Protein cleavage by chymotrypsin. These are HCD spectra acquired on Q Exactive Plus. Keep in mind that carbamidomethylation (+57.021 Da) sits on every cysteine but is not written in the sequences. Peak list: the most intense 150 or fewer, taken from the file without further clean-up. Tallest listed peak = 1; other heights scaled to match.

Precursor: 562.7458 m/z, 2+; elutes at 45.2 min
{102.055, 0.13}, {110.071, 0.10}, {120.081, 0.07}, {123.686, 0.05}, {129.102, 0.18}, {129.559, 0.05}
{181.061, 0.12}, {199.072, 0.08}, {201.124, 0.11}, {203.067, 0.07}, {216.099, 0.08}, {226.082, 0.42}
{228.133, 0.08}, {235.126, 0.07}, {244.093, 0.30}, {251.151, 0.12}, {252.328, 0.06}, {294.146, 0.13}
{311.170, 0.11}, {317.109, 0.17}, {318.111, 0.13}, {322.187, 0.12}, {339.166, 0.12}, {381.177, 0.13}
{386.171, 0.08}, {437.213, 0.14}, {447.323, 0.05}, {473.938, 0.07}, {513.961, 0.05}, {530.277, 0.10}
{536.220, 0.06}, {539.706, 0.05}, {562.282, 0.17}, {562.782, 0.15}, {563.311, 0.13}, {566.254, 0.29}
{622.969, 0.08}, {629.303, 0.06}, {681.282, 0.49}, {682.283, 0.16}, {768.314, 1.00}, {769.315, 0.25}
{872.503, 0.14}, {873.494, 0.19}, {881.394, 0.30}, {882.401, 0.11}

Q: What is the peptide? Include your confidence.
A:
1) ENLSDEDRF, probability 99%

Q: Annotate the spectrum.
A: y6 = 768.314, y5 = 681.282, b2-H2O = 226.082, b2 = 244.093, y7 = 881.394, y4 = 566.254, y6 M+1 = 769.315, y5 M+1 = 682.283, y3 = 437.213, a1 = 102.055, b3-H2O = 339.166, y2 = 322.187, internal LS = 201.124, y7 M+1 = 882.401, internal NL = 228.133, a2 = 216.099, imm(F) = 120.081, internal SD = 203.067

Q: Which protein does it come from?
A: Formin-like protein 2 (FMNL2, Q96PY5), residues 760 to 768.